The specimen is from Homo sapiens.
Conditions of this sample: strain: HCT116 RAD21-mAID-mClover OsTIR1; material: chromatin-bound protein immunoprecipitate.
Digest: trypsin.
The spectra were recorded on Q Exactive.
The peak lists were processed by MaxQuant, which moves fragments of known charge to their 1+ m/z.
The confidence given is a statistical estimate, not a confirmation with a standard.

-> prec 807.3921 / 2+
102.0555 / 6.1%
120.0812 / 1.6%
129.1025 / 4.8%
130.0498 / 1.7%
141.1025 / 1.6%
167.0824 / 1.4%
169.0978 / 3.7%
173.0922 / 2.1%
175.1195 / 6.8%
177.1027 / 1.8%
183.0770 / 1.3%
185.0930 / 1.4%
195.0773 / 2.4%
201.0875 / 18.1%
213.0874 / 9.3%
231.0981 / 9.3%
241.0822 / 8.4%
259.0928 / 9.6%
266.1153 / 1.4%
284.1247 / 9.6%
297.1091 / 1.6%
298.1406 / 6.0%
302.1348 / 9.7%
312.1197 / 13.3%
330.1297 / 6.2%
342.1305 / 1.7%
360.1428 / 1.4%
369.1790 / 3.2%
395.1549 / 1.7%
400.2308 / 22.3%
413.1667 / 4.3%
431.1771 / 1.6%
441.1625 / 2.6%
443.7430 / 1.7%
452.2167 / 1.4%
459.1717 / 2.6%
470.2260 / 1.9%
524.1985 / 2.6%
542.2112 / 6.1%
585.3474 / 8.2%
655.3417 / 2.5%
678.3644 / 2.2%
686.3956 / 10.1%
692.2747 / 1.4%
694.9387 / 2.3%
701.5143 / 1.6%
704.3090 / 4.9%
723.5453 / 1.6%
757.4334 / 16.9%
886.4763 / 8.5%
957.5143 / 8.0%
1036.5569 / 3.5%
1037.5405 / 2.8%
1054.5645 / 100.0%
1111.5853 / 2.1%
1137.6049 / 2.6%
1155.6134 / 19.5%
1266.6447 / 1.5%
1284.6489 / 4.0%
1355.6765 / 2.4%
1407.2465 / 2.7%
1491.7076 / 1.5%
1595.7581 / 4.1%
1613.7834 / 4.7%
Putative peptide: EEAETPAEATGKPQR
Reliability: very high, 99%
Modifications: none; Calculated mass: 1612.7693 Da; Error: +0.2 ppm; Matched intensity: 81%; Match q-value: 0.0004; Protein: Protein KRI1 homolog (KRI1, Q8N9T8); Residues whose order the peaks leave open: G11-K12, P13-Q14
Annotated peaks:
102.0555: a1
141.1025: PA-CO internal
169.0978: PA internal
173.0922: AT internal
175.1195: y1
183.0770: EA-H2O internal
201.0875: EA internal
231.0981: a2
241.0822: b2-H2O
259.0928: b2
298.1406: PAE internal
302.1348: a3
312.1197: b3-H2O
330.1297: b3
369.1790: PAEA internal
400.2308: y3
431.1771: a4
441.1625: b4-H2O
443.7430: y8++
459.1717: b4
470.2260: PAEAT internal
542.2112: b5-H2O
585.3474: y5
686.3956: y6
757.4334: y7
886.4763: y8
957.5143: y9
1036.5569: y10-H2O
1037.5405: y10-NH3
1054.5645: y10
1137.6049: y11-H2O
1155.6134: y11
1266.6447: y12-H2O
1284.6489: y12
1613.7834: precursor